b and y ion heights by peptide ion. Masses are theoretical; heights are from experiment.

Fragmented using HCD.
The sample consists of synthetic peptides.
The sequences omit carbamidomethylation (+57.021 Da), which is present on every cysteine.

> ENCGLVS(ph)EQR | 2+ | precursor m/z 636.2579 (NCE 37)
175.119: 55 [y1]
244.093: 26 [b2]
303.178: 100 [y2]
404.123: 10 [b3]
432.220: 31 [y3]
461.145: 5 [b4]
574.229: 6 [b5]
599.219: 29 [y4]
868.392: 8 [y7]

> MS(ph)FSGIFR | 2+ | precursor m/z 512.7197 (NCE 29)
175.119: 13 [y1]
290.166: 3 [y5^2+]
299.046: 13 [b2]
322.187: 14 [y2]
363.700: 4 [y6^2+]
435.271: 7 [y3]
492.293: 47 [y4]
579.325: 100 [y5]
726.393: 42 [y6]
893.392: 18 [y7]

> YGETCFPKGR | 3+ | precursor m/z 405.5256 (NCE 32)
175.119: 16 [y1]
221.092: 7 [b2]
229.148: 6 [y4^2+]
232.140: 12 [y2]
302.682: 7 [y5^2+]
360.235: 8 [y3]
382.697: 14 [y6^2+]
433.221: 28 [y7^2+]
457.288: 100 [y4]
497.742: 5 [y8^2+]
526.253: 22 [y9^2+]
604.357: 46 [y5]
764.387: 26 [y6]
865.435: 18 [y7]

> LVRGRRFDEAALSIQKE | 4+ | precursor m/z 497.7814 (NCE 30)
148.060: 27 [y1]
276.155: 61 [y2]
302.669: 4 [y5^2+]
334.198: 100 [b8^3+]
359.211: 4 [y6^2+]
377.212: 23 [b9^3+]
400.891: 27 [b10^3+]
404.214: 18 [y3]
424.570: 70 [b11^3+]
462.265: 45 [b12^3+]
491.276: 98 [b13^3+]
500.794: 21 [b8^2+]
517.298: 16 [y4]
528.970: 14 [b14^3+]
552.283: 12 [y10^2+]
565.315: 4 [b9^2+]
571.657: 39 [b15^3+]
600.833: 16 [b10^2+]
604.330: 39 [y5]
614.355: 12 [b16^3+]
636.352: 77 [b11^2+]
692.894: 25 [b12^2+]
717.414: 5 [y6]
736.410: 25 [b13^2+]
788.451: 2 [y7]
792.952: 29 [b14^2+]
856.981: 4 [b15^2+]
859.488: 4 [y8]
988.531: 5 [y9]

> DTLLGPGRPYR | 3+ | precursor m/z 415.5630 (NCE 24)
175.119: 1 [y1]
217.082: 13 [b2]
330.166: 6 [b3]
373.209: 8 [y6^2+]
401.720: 77 [y7^2+]
435.235: 1 [y3]
443.250: 1 [b4]
458.262: 100 [y8^2+]
514.804: 86 [y9^2+]
565.327: 1 [y10^2+]

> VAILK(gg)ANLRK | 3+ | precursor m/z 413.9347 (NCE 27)
147.113: 2 [y1]
171.113: 21 [b2]
284.197: 2 [b3]
303.214: 4 [y2]
416.298: 3 [y3]
422.262: 30 [y6^2+]
478.804: 81 [y7^2+]
530.341: 10 [y4]
535.346: 92 [y8^2+]
570.864: 100 [y9^2+]
601.378: 34 [y5]
843.516: 22 [y6]
956.600: 12 [y7]

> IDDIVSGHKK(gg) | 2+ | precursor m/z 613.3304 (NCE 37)
229.118: 31 [b2]
261.156: 12 [y1]
344.145: 100 [b3]
389.251: 43 [y2]
457.229: 5 [b4]
499.275: 5 [y8^2+]
526.310: 19 [y3]
556.788: 5 [y9^2+]
583.331: 17 [y4]
670.363: 61 [y5]
769.432: 46 [y6]
882.516: 9 [y7]
997.543: 12 [y8]
1112.569: 17 [y9]

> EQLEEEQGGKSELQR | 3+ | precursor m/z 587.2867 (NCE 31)
175.119: 6 [y1]
258.108: 18 [b2]
303.178: 3 [y2]
371.193: 2 [b3]
409.230: 3 [y7^2+]
416.262: 7 [y3]
437.741: 14 [y8^2+]
501.770: 16 [y9^2+]
545.304: 4 [y4]
566.291: 29 [y10^2+]
629.278: 1 [b5]
630.813: 79 [y11^2+]
632.336: 22 [y5]
695.334: 95 [y12^2+]
751.876: 100 [y13^2+]
760.431: 4 [y6]
817.453: 6 [y7]
874.474: 20 [y8]
1002.533: 8 [y9]
1131.575: 2 [y10]
1260.618: 1 [y11]

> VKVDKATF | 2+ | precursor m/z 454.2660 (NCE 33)
166.086: 47 [y1]
228.171: 26 [b2]
267.134: 19 [y2]
327.239: 10 [b3]
371.727: 6 [b7^2+]
404.732: 76 [y7^2+]
442.266: 5 [b4]
466.266: 19 [y4]
581.293: 30 [y5]
680.361: 100 [y6]
808.456: 25 [y7]

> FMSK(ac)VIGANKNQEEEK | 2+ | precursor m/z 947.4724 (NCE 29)
147.113: 6 [y1]
276.155: 12 [y2]
279.116: 15 [b2]
405.198: 7 [y3]
534.241: 6 [y4]
536.254: 15 [b4]
630.315: 3 [y11^2+]
635.322: 24 [b5]
662.299: 2 [y5]
679.849: 6 [y12^2+]
748.406: 6 [b6]
764.902: 12 [y13^2+]
776.342: 17 [y6]
808.418: 45 [y14^2+]
873.938: 6 [y15^2+]
874.420: 9 [b15^2+]
904.437: 9 [y7]
1018.480: 19 [y8]
1089.517: 15 [y9]
1146.539: 100 [y10]
1232.646: 2 [b11]
1259.623: 74 [y11]
1358.691: 26 [y12]
1360.704: 3 [b12]
1489.747: 2 [b13]
1528.797: 6 [y13]
1615.829: 7 [y14]
1618.789: 6 [b14]
1747.832: 2 [b15]

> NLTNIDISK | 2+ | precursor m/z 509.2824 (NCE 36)
147.113: 24 [y1]
228.134: 56 [b2]
234.145: 73 [y2]
329.182: 23 [b3]
347.229: 50 [y3]
462.256: 60 [y4]
575.340: 28 [y5]
689.383: 39 [y6]
790.430: 100 [y7]
903.515: 4 [y8]

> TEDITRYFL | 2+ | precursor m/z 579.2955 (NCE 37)
132.102: 7 [y1]
231.098: 33 [b2]
279.170: 6 [y2]
346.124: 28 [b3]
358.682: 2 [b6^2+]
442.234: 2 [y3]
598.335: 8 [y4]
699.382: 50 [y5]
716.357: 13 [b6]
812.466: 40 [y6]
879.421: 8 [b7]
927.493: 100 [y7]
1026.489: 2 [b8]
1056.536: 13 [y8]

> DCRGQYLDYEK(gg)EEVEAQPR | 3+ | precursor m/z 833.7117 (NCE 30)
175.119: 6 [y1]
272.172: 43 [y2]
400.230: 17 [y3]
432.166: 5 [b3]
471.267: 34 [y4]
504.714: 11 [b8^2+]
600.310: 86 [y5]
617.246: 20 [b5]
664.826: 4 [y10^2+]
699.378: 50 [y6]
746.357: 7 [y11^2+]
771.836: 6 [b11^2+]
780.309: 29 [b6]
828.421: 77 [y7]
836.357: 7 [b12^2+]
893.393: 43 [b7]
957.464: 100 [y8]
1008.420: 88 [b8]
1171.484: 21 [b9]
1199.601: 22 [y9]
1300.526: 40 [b10]
1328.644: 6 [y10]

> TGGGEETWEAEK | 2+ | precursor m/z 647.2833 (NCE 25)
147.113: 36 [y1]
159.076: 92 [b2]
216.098: 46 [b3]
273.119: 30 [b4]
276.155: 31 [y2]
347.193: 68 [y3]
382.185: 1 [y6^2+]
402.162: 49 [b5]
476.235: 49 [y4]
511.227: 4 [y8^2+]
531.205: 24 [b6]
539.738: 5 [y9^2+]
568.249: 29 [y10^2+]
596.759: 40 [y11^2+]
632.252: 14 [b7]
662.314: 69 [y5]
763.362: 90 [y6]
818.332: 7 [b8]
892.405: 100 [y7]
947.374: 11 [b9]
1018.411: 6 [b10]
1021.447: 29 [y8]
1078.469: 37 [y9]
1135.490: 77 [y10]
1147.454: 8 [b11]
1192.512: 25 [y11]